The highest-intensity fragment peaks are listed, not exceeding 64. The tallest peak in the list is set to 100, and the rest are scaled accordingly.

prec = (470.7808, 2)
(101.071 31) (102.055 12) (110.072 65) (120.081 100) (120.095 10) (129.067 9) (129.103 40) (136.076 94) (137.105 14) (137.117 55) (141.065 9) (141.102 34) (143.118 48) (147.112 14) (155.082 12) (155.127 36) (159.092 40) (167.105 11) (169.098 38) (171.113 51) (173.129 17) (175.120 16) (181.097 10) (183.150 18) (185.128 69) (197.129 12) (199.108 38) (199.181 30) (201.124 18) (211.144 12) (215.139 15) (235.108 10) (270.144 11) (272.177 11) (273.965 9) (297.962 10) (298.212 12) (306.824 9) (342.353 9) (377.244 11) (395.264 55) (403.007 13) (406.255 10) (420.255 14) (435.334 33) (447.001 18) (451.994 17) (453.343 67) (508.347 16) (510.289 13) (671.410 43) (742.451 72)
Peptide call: TPAYIPIR[Label:13C(6)15N(4)]
Confidence: 99%
Alternatives: none
Monoisotopic mass: 939.5417 Da; Share of listed intensity explained: 34%; Bond coverage: 7 of 7; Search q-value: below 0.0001; From protein: Procollagen galactosyltransferase 1 (COLGALT1, Q8NBJ5); Position in protein: 214-221; Precursor neutral mass: 939.547 Da; Stretches of unproven order: none
Labelled peaks: 136.076 is immonium Y, 742.451 is y6, 185.128 is y1, 395.264 is y3, 171.113 is a2, 671.410 is y5, 199.108 is b2, 508.347 is y4, 420.255 is y7++, 298.212 is y2, 270.144 is b3, 181.097 is b2-H2O

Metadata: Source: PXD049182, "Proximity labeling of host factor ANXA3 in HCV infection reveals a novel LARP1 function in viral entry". Conditions of this sample: organism: Homo sapiens; hepatitis C virus; strain: Huh7.5; material: cell lysate streptavidin pull-down; extract: biotinylated proteins, streptavidin enrichment, in-gel trypsin digest. Protein digestion was performed with trypsin. Tandem mass spectra were obtained on Q Exactive by means of HCD fragmentation.